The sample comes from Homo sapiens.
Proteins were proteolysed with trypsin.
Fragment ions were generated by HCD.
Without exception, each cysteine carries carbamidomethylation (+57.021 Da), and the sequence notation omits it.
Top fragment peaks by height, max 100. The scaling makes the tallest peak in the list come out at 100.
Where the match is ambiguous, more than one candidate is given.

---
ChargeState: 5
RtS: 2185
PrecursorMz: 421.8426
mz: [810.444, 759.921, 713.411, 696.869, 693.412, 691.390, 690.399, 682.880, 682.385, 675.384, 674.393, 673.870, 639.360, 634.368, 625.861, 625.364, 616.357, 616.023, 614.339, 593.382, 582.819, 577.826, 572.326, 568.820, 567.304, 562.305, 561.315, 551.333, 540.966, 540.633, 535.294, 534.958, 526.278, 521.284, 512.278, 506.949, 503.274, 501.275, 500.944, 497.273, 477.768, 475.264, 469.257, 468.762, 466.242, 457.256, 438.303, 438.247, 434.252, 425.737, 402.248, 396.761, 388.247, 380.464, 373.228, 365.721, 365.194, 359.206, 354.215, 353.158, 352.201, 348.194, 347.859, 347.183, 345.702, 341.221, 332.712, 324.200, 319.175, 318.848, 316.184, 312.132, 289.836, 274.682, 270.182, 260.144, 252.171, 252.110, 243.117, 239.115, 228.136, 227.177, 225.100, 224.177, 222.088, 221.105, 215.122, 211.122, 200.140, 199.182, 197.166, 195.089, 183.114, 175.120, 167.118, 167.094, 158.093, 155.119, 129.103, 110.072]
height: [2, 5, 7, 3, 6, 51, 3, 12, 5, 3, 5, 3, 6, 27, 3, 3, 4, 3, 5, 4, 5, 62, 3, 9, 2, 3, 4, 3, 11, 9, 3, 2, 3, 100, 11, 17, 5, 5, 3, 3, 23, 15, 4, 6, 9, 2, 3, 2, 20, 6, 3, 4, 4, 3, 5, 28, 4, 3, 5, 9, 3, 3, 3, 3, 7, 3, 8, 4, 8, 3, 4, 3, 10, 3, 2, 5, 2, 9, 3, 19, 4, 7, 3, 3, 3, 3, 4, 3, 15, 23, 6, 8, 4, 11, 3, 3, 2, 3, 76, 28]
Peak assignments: 110.072 = H immonium; 158.093 = y1-NH3; 175.120 = y1; 199.182 = int. LL-CO; 200.140 = int. NL-CO; 211.122 = int. TH-CO; 221.105 = int. TH-H2O; 225.100 = int. SH; 227.177 = int. LL; 228.136 = int. NL; 239.115 = int. TH; 243.117 = b2-NH3; 252.110 = int. HN; 260.144 = b2; 289.836 = y8³⁺; 312.132 = int. SSH; 316.184 = y6²⁺; 318.848 = y9³⁺; 319.175 = y3; 341.221 = int. NLL; 347.859 = y10³⁺; 348.194 = y10³⁺ 13C; 352.201 = int. LTH; 353.158 = int. THN; 365.194 = int. HNL; 365.721 = y7²⁺; 373.228 = b3; 425.737 = y8-NH3²⁺; 434.252 = y8²⁺; 457.256 = y5-H2O; 466.242 = int. LTHN; 468.762 = y9-H2O²⁺; 469.257 = y9-NH3²⁺; 475.264 = y5; 477.768 = y9²⁺; 506.949 = y14³⁺; 512.278 = y10-H2O²⁺; 521.284 = y10²⁺; 540.633 = y15³⁺; 540.966 = y15³⁺ 13C; 568.820 = y11-H2O²⁺; 577.826 = y11²⁺; 614.339 = y6-NH3; 616.023 = y17³⁺; 616.357 = y17³⁺ 13C; 625.364 = y12-H2O²⁺; 625.861 = y12-NH3²⁺; 634.368 = y12²⁺; 682.385 = y13-H2O²⁺; 682.880 = y13-NH3²⁺; 691.390 = y13²⁺; 713.411 = y7-NH3; 759.921 = y14²⁺; 810.444 = y15²⁺
Sequence: MKLLTHNLLSSHVRGVGSR (99%)
Mods: none
Elemental formula: C90H157N31O25S
Precursor error: +3.7 ppm
Explained intensity: 73%
Taxon: Homo sapiens